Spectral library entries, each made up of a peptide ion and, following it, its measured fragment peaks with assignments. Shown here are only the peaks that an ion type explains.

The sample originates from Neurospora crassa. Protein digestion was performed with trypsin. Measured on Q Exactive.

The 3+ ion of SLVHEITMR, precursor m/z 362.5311
102.056 2 imm. E
104.054 4 imm. M
110.072 35 imm. H
112.088 2 imm. R-NH3
158.093 5 y1-NH3
173.129 100 a2
175.120 21 y1
201.124 12 b2
289.133 3 y2-NH3
306.163 5 y2
366.178 3 VHE internal
390.181 2 y3-NH3
393.701 19 y6++
407.209 7 y3
520.293 16 y4
631.321 3 y5-H2O
649.336 25 y5
786.392 4 y6
Probability: 0.99